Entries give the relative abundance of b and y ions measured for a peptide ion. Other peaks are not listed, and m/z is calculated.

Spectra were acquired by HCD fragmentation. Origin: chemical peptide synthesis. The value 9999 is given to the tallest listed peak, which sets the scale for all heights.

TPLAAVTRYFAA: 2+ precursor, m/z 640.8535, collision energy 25
161.092, 2851 = y2+; 199.108, 3012 = b2+; 312.192, 4021 = b3+; 383.229, 3840 = b4+; 405.745, 1568 = b8++
454.266, 1493 = b5+; 487.277, 2734 = b9++; 553.334, 2854 = b6+; 560.811, 2575 = b10++; 590.330, 4743 = y11++
596.330, 9999 = b11++; 728.373, 3645 = y6+; 827.441, 5849 = y7+; 898.478, 7465 = y8+; 969.515, 6030 = y9+
973.547, 2005 = b9+; 1082.599, 2192 = y10+; 1120.615, 2450 = b10+

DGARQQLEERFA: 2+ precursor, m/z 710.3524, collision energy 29
173.056, 96 = b2+; 237.123, 374 = y2+; 244.093, 67 = b3+; 393.224, 651 = y3+; 400.194, 357 = b4+
449.723, 60 = b8++; 514.244, 71 = b9++; 522.267, 1714 = y4+; 528.253, 115 = b5+; 588.810, 53 = y9++
592.294, 1460 = b10++; 624.328, 155 = y10++; 651.310, 404 = y5+; 652.839, 9999 = y11++; 656.311, 240 = b6+
665.829, 411 = b11++; 764.394, 427 = y6+; 769.395, 352 = b7+; 892.452, 317 = y7+; 898.438, 1075 = b8+
1020.511, 340 = y8+; 1027.480, 409 = b9+

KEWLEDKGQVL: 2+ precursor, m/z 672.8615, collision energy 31
132.102, 1603 = y1+; 231.170, 4034 = y2+; 258.145, 5607 = b2+; 444.224, 4819 = b3+; 544.345, 2959 = y5+
557.308, 5369 = b4+; 557.780, 8856 = b9++; 607.314, 8309 = b10++; 659.372, 5798 = y6+; 686.351, 4606 = b5+
788.415, 6646 = y7+; 801.378, 5136 = b6+; 901.499, 5798 = y8+; 929.473, 5330 = b7+; 1087.578, 9999 = y9+
1114.553, 4556 = b9+; 1216.621, 3780 = y10+

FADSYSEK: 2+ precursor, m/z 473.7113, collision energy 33
147.113, 2071 = y1+; 219.113, 3989 = b2+; 276.155, 980 = y2+; 307.145, 361 = y5++; 334.140, 619 = b3+
363.187, 2746 = y3+; 526.251, 1257 = y4+; 613.283, 3261 = y5+; 728.310, 9999 = y6+; 799.347, 7240 = y7+

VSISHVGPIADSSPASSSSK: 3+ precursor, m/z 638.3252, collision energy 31
147.113, 508 = y1+; 187.108, 1780 = b2+; 234.145, 424 = y2+; 321.177, 581 = y3+; 332.169, 4668 = y7++
340.690, 211 = b7++; 375.685, 683 = y8++; 389.216, 1214 = b8++; 408.209, 735 = y4+; 419.201, 186 = y9++
445.758, 587 = b9++; 481.277, 275 = b10++; 495.241, 1445 = y5+; 524.283, 969 = b5+; 538.790, 881 = b11++
566.278, 1505 = y6+; 582.306, 752 = b12++; 617.302, 493 = y13++; 623.351, 1399 = b6+; 663.331, 9999 = y7+
680.373, 2060 = b7+; 750.363, 2627 = y8+; 763.876, 249 = y16++; 807.392, 787 = y17++; 837.395, 2134 = y9+
863.934, 727 = y18++; 890.509, 2145 = b9+; 907.450, 930 = y19++; 952.422, 2198 = y10+; 961.547, 631 = b10+
1023.459, 1550 = y11+; 1076.573, 756 = b11+; 1233.596, 381 = y13+; 1290.617, 601 = y14+

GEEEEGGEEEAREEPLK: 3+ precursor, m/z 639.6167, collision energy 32
147.113, 1640 = y1+; 187.071, 4658 = b2+; 316.114, 1410 = b3+; 357.250, 2110 = y3+; 421.740, 408 = y7++
445.157, 395 = b4+; 550.783, 1081 = y9++; 615.304, 685 = y10++; 643.815, 1520 = y11++; 672.326, 9999 = y12++
736.847, 6069 = y13++; 801.368, 4143 = y14++; 842.473, 356 = y7+; 865.889, 3906 = y15++; 971.516, 468 = y8+
1100.558, 640 = y9+; 1343.644, 489 = y12+

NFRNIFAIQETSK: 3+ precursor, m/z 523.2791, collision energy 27
147.113, 321 = y1+; 266.635, 157 = b4++; 296.650, 162 = y5++; 323.177, 845 = b5++; 335.193, 974 = y3+
353.193, 1543 = y6++; 396.711, 827 = b6++; 432.230, 765 = b7++; 464.235, 1929 = y4+; 532.263, 2298 = b4+
592.294, 6479 = y5+; 645.347, 6420 = b5+; 653.859, 1145 = y11++; 705.378, 5878 = y6+; 727.394, 865 = y12++
776.415, 9999 = y7+; 792.415, 1727 = b6+; 863.452, 5009 = b7+; 923.483, 1837 = y8+; 976.536, 691 = b8+

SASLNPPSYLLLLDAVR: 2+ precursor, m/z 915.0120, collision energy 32
159.076, 681 = b2+; 175.119, 788 = y1+; 246.108, 2065 = b3+; 345.224, 1173 = y3+; 359.193, 505 = b4+
460.251, 532 = y4+; 473.235, 953 = b5+; 573.336, 713 = y5+; 630.372, 898 = y11++; 678.898, 9999 = y12++
686.420, 928 = y6+; 799.504, 1114 = y7+; 912.588, 965 = y8+; 1075.651, 334 = y9+; 1162.683, 528 = y10+
1259.736, 2573 = y11+; 1356.789, 7704 = y12+; 1470.832, 1099 = y13+

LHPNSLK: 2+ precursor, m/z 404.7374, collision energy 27
147.113, 676 = y1+; 251.150, 5888 = b2+; 260.197, 144 = y2+; 279.666, 62 = y5++; 347.229, 484 = y3+
348.195, 2088 = y6++; 461.272, 304 = y4+; 549.278, 226 = b5+; 558.325, 9999 = y5+; 662.362, 231 = b6+
695.383, 184 = y6+

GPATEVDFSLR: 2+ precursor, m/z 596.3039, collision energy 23
155.081, 3630 = b2+; 175.119, 659 = y1+; 226.119, 4990 = b3+; 288.203, 384 = y2+; 327.166, 3491 = b4+
375.235, 1372 = y3+; 456.209, 2895 = b5+; 483.748, 576 = y8++; 519.267, 470 = y9++; 522.303, 2467 = y4+
555.277, 2103 = b6+; 567.793, 2434 = y10++; 637.330, 6049 = y5+; 670.304, 1033 = b7+; 736.399, 9335 = y6+
817.373, 557 = b8+; 865.441, 8593 = y7+; 904.405, 244 = b9+; 966.489, 9999 = y8+; 1017.489, 246 = b10+
1037.526, 5400 = y9+

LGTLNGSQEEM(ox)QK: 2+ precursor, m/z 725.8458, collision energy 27
147.113, 1047 = y1+; 171.113, 654 = b2+; 272.160, 4843 = b3+; 275.171, 1053 = y2+; 385.245, 1148 = b4+
422.207, 2143 = y3+; 499.287, 1516 = b5+; 533.727, 1102 = y9++; 551.249, 2203 = y4+; 556.309, 282 = b6+
590.269, 2199 = y10++; 640.793, 1446 = y11++; 643.341, 145 = b7+; 669.304, 1404 = y12++; 680.292, 2876 = y5+
771.400, 225 = b8+; 808.351, 2502 = y6+; 895.383, 3535 = y7+; 900.442, 372 = b9+; 952.404, 9237 = y8+
1029.485, 388 = b10+; 1066.447, 9999 = y9+; 1176.520, 244 = b11+; 1179.531, 1251 = y10+; 1280.579, 257 = y11+
1304.579, 278 = b12+; 1337.600, 306 = y12+